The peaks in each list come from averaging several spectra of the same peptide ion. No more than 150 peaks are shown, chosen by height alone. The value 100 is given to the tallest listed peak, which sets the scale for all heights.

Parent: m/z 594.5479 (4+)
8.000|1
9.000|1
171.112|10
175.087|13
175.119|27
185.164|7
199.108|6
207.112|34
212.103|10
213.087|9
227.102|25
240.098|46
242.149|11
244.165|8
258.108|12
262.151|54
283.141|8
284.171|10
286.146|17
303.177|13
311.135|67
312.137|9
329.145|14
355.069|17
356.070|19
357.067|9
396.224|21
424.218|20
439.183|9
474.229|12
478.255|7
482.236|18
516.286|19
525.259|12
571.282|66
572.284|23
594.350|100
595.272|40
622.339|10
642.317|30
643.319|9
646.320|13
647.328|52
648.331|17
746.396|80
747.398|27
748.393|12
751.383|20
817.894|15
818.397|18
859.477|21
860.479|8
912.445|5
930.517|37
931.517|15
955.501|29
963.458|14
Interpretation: INRQGDDLHIETQNVAPPDSR
Reliability: good
Modified residues: none
Theoretical neutral mass: 2374.1625 Da
Source protein: Zinc chaperone YeiR (yeiR, P33030)
Position in protein: 281-301
Labelled peaks: 175.119 (y1 +R), 262.151 (y2 +S), 474.229 (y4 +PD), 571.282 (y5 +P), 286.146 (y5++), 642.317 (y6 +A), 912.445 (b8), 525.259 (b9++ +H), 646.320 (b11++ +IE), 817.894 (b14++ +TQN), 572.284 (y5 M+1), 643.319 (y6 M+1), 818.397 (b14++ M+1)

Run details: Species of origin: Escherichia coli. Fragmentation used: HCD.